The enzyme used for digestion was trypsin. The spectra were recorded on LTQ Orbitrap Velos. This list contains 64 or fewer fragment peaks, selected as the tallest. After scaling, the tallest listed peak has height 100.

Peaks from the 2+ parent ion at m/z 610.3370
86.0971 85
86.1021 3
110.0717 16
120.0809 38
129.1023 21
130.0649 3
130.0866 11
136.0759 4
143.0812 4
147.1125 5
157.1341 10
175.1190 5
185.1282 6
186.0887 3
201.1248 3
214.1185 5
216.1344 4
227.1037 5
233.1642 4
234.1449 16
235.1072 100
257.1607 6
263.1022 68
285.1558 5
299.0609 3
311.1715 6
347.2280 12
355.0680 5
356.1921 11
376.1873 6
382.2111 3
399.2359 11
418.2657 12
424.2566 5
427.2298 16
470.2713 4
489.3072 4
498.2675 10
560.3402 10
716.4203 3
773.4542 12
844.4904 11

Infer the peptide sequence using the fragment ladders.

The neutral mass calculated from the precursor m/z 610.3370 and charge 2+ is 1218.659 Da.

y series, read from the C-terminus, beginning at water plus a proton (19.018):
y1 147.1125: +128.0947 = K
y2 234.1449: +87.0324 = S
y3 347.2280: +113.0831 = L/I
y4 418.2657: +71.0377 = A
y5 489.3072: +71.0415 = A
y6 560.3402: +71.0330 = A
y8 716.4203: +156.0801 = tentatively G + V, order unknown
y9 773.4542: +57.0339 = G
y10 844.4904: +71.0362 = A
What remains between the final y ion and the whole peptide (MH+)? 375.18 = a gap (residues unknown)

Reading from the N-terminal end, the b series starts at a proton (1.007):
b2 263.1022: +262.0949 = tentatively D + F, or M + M, order unknown
b3 376.1873: +113.0851 = L/I

Result: [262.0949 Da]LAG[156.0801 Da]AAALSK, incomplete where a mass is shown. Read L as L or I.

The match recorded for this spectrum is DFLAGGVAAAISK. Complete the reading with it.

- DF: calculated 262.095, observed 262.0949
- GV: calculated 156.090, observed 156.0801
The peptide's calculated mass is 1218.661 Da.

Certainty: high, 99%
What each peak is: 86.10 (Imm-L/I), 120.08 (Imm-F), 129.10 (y1-H2O), 130.09 (y1-NH3), 143.08 (AA internal), 147.11 (y1), 157.13 (LA-CO internal), 185.13 (LA internal), 186.09 (AGG internal), 201.12 (IS internal), 214.12 (GGV internal), 216.13 (y2-H2O), 234.14 (y2), 235.11 (a2), 263.10 (b2), 285.16 (AGGV internal), 347.23 (y3), 376.19 (b3), 418.27 (y4), 489.31 (y5), 560.34 (y6), 716.42 (y8), 773.45 (y9), 844.49 (y10)